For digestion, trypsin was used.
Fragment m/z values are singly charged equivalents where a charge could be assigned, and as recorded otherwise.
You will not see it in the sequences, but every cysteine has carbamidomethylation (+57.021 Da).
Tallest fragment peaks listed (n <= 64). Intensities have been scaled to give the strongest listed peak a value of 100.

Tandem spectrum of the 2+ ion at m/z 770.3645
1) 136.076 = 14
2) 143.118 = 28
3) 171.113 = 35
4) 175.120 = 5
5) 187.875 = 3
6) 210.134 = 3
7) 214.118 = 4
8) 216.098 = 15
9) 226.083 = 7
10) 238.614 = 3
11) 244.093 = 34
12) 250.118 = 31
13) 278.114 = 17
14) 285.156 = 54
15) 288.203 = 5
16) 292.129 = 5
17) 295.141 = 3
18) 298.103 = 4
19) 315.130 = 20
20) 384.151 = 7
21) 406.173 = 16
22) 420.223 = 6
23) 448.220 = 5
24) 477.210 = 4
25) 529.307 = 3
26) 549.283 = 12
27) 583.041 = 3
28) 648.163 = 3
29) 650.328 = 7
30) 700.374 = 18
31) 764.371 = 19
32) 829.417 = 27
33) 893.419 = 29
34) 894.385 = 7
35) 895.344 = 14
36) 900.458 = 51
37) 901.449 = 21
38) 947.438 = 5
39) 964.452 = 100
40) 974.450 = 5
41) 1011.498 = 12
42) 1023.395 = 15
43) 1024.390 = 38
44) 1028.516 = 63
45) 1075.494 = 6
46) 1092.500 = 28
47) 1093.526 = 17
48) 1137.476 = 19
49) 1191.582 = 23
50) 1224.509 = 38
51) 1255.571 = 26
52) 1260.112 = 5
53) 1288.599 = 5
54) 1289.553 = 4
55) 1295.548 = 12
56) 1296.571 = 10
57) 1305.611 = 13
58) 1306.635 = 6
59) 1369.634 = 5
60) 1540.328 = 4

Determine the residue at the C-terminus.
Arginine, R.

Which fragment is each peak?
136.076 → Imm-Y
143.118 → a_2
171.113 → b_2
175.120 → y_1
285.156 → b_3
288.203 → y_2
315.130 → int. AEN
406.173 → int. NYQ
420.223 → a_4
448.220 → b_4
477.210 → int. NYQA
549.283 → y_4
650.328 → y_5
700.374 → y_6-CH4SO
764.371 → y_6
829.417 → y_7-CH4SO
893.419 → y_7
900.458 → y_8-CH4SO
947.438 → y_8-NH3
964.452 → y_8
1028.516 → y_9-CH4SO
1075.494 → y_9-NH3
1092.500 → y_9
1191.582 → y_10-CH4SO
1255.571 → y_10
1369.634 → y_11

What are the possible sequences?
1) AVNYQAENTNM(+15.99)LR, probability 99%

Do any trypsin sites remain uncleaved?
Zero missed sites.